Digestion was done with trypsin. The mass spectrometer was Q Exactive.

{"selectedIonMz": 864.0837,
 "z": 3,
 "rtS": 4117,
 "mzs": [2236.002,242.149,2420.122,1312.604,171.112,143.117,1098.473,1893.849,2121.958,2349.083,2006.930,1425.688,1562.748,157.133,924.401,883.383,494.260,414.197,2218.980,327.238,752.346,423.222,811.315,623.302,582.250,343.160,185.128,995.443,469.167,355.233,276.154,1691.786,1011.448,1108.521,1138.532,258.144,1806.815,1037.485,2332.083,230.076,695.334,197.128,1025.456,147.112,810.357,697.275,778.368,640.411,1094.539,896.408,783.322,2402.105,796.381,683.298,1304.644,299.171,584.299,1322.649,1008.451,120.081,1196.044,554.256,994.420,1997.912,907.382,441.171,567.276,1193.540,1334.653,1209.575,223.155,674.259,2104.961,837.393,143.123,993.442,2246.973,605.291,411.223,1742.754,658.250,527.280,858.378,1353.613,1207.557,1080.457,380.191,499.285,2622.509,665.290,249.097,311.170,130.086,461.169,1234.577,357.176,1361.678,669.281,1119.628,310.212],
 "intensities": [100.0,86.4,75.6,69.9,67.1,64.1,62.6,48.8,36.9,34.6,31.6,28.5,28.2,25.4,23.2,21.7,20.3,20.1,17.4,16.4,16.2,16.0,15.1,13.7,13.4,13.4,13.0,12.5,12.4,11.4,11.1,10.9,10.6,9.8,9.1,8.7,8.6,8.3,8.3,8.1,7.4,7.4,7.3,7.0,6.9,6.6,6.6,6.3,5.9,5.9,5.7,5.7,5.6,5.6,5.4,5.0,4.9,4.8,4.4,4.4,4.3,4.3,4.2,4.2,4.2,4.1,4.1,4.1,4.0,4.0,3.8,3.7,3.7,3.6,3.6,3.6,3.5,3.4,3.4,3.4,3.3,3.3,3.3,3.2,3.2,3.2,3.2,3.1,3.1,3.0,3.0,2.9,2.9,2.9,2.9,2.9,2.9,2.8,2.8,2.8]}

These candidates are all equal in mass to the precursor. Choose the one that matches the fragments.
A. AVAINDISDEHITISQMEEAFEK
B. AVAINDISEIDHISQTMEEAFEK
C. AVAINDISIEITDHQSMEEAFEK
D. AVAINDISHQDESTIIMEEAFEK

A = AVAINDISDEHITISQMEEAFEK. Matches among the b and y ions: 24 for A, 19 for B, 19 for C and 18 for D.

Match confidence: almost certain, 99%
Explained peaks: 120.08 = Imm-F, 130.09 = y1-NH3+, 143.12 = a2+, 147.11 = y1+, 157.13 = int(AI-CO), 171.11 = b2+, 185.13 = int(AI), 230.08 = int(ND), 242.15 = b3+, 258.14 = y2-H2O+, 276.15 = y2+, 299.17 = int(AIN), 327.24 = a4+, 343.16 = int(IND), 355.23 = b4+, 380.19 = int(EHI), 414.20 = int(AIND), 423.22 = y3+, 461.17 = int(MEEA), 469.17 = int(SDEH), 494.26 = y4+, 567.28 = b6-NH3+, 584.30 = b6+, 605.29 = y5-H2O+, 623.30 = y5+, 752.35 = y6+, 837.39 = y14-H2O++, 883.38 = y7+, 994.42 = y8-NH3+, 1011.45 = y8+, 1080.46 = y9-H2O+, 1098.47 = y9+, 1193.54 = y10-H2O+, 1312.60 = y11+, 1425.69 = y12+, 1562.75 = y13+, 1691.79 = y14+, 1806.82 = y15+, 1893.85 = y16+, 2006.93 = y17+, 2121.96 = y18+, 2218.98 = y19-NH3+, 2236.00 = y19+, 2349.08 = y20+, 2402.11 = y21-H2O+, 2420.12 = y21+